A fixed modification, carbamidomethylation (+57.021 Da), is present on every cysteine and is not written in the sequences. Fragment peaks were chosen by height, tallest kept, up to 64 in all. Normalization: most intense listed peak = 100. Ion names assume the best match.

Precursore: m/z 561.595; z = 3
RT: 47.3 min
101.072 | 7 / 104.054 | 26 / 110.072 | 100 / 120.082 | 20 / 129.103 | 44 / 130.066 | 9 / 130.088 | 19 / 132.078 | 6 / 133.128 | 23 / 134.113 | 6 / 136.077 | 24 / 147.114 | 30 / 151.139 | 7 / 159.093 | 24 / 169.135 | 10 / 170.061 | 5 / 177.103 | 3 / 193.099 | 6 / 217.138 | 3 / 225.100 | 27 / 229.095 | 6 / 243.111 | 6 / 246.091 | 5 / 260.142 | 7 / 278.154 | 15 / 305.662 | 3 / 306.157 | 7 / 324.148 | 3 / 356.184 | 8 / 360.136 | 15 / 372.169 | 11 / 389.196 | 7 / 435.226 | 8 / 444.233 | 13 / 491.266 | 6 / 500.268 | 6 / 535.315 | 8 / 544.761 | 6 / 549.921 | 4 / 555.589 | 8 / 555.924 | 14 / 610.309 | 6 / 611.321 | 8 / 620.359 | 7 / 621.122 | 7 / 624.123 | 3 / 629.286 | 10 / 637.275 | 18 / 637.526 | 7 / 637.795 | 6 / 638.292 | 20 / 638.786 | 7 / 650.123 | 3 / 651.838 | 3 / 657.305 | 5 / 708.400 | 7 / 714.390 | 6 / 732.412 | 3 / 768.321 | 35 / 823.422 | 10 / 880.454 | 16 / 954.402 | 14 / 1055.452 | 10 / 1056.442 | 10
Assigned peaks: 110.072: Imm-H; 129.103: y(1)-H2O; 768.321: y(6); 147.114: y(1); 225.100: b(2); 104.054: Imm-M; 159.093: Imm-W; 120.082: Imm-F; 130.088: y(1)-NH3; 637.275: y(5); 360.136: int. MNN; 278.154: y(2); 555.924: prec-NH3+++; 954.402: y(7); 372.169: b(3); 1055.452: y(8); 629.286: b(10)-NH3++; 555.589: prec-H2O+++; 356.184: b(6)-H2O++; 101.072: Imm-Q; 260.142: y(2)-H2O; 637.795: b(10)++; 610.309: b(5)-H2O; 500.268: b(4); 491.266: int. SFKQ; 229.095: int. NN; 246.091: int. MN; 305.662: b(5)-H2O++
Rank 1: HSFKQTWMNNMMK - very high, 99%
Mods: none; Chemical formula: C73H111N21O19S3; Monoisotopic mass: 1681.7527 Da; Explained intensity: 64%; Bond coverage: 10 of 12; Protein match: DNA topoisomerase 2-beta (TOP2B, Q02880); Neutral mass: 1681.763 Da; Residues whose order the peaks leave open: H1-S2

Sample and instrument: The sample analysed here came from Homo sapiens. The digest was prepared with trypsin. Peptide fragmentation: HCD.